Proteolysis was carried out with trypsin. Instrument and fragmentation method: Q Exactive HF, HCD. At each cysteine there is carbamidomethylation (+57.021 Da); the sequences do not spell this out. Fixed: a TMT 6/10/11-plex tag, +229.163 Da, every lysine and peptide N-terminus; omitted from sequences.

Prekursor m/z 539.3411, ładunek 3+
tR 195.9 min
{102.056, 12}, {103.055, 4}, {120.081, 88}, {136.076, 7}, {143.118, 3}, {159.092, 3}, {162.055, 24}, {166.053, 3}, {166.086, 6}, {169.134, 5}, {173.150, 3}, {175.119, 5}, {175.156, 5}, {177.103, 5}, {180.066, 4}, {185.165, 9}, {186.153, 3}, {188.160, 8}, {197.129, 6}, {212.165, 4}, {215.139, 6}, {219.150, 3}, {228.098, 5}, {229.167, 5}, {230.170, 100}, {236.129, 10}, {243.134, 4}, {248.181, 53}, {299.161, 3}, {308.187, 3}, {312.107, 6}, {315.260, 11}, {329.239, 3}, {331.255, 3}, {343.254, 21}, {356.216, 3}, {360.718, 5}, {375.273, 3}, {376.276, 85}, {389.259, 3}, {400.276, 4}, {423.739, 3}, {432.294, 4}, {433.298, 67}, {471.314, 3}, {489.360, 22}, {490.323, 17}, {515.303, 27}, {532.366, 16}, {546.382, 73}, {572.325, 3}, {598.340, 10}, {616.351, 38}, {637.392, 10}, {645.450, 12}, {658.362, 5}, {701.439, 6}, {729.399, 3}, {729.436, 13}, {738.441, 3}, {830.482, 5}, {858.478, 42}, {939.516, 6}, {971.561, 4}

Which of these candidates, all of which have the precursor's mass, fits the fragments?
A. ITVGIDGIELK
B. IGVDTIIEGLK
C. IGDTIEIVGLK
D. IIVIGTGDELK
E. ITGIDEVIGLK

Candidate C.

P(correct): 0.99
Peaks accounted for: cleaved tag at 230.170, y1 at 376.276, y3 at 546.382, b6 at 858.478, b4 at 616.351, b3 at 515.303, y2 at 489.360, b1 at 343.254, b5 at 729.436, y4 at 645.450, imm. E at 102.056, a1 at 315.260, b4-H2O at 598.340, a5 at 701.439, a6 at 830.482, b2 at 400.276, b7 at 971.561, int(IEI) at 356.216
Likely also present: IFFTGSGFVGK (3+, m/z 539.99): y2 at 433.298, b2 at 490.323, y3 at 532.366, b3 at 637.392, b4 at 738.441, b7 at 939.516